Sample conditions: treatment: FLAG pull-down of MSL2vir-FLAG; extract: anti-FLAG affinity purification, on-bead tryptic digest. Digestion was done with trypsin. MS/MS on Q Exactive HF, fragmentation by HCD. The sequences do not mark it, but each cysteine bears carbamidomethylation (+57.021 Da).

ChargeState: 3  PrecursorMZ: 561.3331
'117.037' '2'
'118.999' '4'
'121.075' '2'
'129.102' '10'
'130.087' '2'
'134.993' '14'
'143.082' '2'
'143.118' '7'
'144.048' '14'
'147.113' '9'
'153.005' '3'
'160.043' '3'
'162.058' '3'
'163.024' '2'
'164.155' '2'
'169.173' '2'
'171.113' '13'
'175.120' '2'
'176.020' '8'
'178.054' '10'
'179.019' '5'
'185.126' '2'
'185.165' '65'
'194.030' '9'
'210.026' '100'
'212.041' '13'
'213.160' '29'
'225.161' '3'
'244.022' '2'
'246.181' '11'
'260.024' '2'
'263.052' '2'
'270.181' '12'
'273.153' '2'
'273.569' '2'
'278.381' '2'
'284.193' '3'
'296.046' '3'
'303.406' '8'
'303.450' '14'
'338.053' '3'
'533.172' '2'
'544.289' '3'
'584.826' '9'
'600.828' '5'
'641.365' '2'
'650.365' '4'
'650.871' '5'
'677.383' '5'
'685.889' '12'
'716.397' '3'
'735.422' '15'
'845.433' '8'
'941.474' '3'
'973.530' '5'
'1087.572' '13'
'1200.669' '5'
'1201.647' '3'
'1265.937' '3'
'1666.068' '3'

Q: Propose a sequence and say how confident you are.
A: VIVAVLNKENENIVK (confidence 0.99)

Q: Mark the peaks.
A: y1-H2O (129.102), y1-NH3 (130.087), y1 (147.113), a2 (185.165), b2 (213.160), y2 (246.181), internal VAV (270.181), y9++ (544.289), y10++ (600.828), y11-H2O++ (641.365), y11++ (650.365), y11++ isotope (650.871), y12-NH3++ (677.383), y12++ (685.889), y6 (716.397), y13++ (735.422), y7 (845.433), y8 (973.530), y9 (1087.572), y10 (1200.669)